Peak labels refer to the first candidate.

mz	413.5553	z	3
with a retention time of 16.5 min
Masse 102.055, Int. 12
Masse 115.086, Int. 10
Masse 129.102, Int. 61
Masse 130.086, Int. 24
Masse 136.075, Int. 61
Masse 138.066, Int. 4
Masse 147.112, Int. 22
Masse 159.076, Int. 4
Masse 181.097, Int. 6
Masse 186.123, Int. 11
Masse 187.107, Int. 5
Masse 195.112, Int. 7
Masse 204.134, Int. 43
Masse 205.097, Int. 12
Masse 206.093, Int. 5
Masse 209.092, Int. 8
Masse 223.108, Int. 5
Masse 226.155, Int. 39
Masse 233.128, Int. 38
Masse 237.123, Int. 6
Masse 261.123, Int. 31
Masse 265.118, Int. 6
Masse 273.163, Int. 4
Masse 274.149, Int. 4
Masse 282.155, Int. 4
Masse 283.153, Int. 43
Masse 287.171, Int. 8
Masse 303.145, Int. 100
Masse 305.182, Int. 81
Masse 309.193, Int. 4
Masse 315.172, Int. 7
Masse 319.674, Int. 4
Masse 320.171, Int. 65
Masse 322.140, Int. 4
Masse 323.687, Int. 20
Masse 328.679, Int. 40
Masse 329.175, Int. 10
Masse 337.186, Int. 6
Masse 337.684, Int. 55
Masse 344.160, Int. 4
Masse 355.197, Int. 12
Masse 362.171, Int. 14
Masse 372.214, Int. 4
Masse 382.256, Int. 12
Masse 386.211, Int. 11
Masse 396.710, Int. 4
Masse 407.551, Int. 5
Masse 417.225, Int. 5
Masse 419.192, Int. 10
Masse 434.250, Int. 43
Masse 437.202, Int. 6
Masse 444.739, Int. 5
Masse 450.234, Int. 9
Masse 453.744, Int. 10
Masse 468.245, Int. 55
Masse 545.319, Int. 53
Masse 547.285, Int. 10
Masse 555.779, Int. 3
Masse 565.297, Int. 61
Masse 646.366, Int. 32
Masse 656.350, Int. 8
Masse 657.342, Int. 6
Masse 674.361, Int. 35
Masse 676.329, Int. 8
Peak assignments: 147.112 -> y1 +K, 204.134 -> y2 +G, 305.182 -> y3 +T, 468.245 -> y4 +Y, 565.297 -> y5 +P, 283.153 -> y5(2+), 320.171 -> b2 +YR, 417.225 -> b3 +P, 545.319 -> b4 +K, 273.163 -> b4(2+), 674.361 -> b5 +E, 337.684 -> b5(2+), 386.211 -> b6(2+) +P, 129.102 -> y1-H2O, 130.086 -> y1-NH3, 186.123 -> y2-H2O, 187.107 -> y2-NH3, 287.171 -> y3-H2O, 450.234 -> y4-H2O, 547.285 -> y5-H2O, 274.149 -> y5-H2O(2+), 676.329 -> y6-H2O, 303.145 -> b2-NH3, 656.350 -> b5-H2O, 328.679 -> b5-H2O(2+), 329.175 -> b5-NH3(2+), 646.366 -> a5, 407.551 -> prec-H2O(3+), 159.076 -> int. TG, 226.155 -> int. PK, 233.128 -> int. PY-CO, 237.123 -> int. YT-CO, 261.123 -> int. PY, 265.118 -> int. YT, 322.140 -> int. YTG, 337.186 -> int. PKE-H2O, 344.160 -> int. PYT-H2O, 355.197 -> int. PKE, 362.171 -> int. PYT, 382.256 -> int. RPK, 419.192 -> int. PYTG, 102.055 -> Imm-E, 136.075 -> Imm-Y
Peptide: YRPKEPYTGK
Estimated probability: 99%
Mods: none
Formula: C57H87N15O16
Theoretical neutral mass: 1237.6455 Da
Matched intensity: 87%
Cleavages seen: 8 of 9
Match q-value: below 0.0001
Observed mass: 1237.644 Da

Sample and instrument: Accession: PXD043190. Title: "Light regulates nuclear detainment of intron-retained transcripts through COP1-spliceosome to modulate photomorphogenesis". Material from Arabidopsis thaliana was analysed. Conditions of this sample: genotype: DCS1 overexpression (YFP tag); treatment: immunoprecipitation bait DCS1 (YFP tag). Proteins were digested with trypsin. Peptides were fragmented with HCD and the spectra were recorded on Orbitrap Fusion.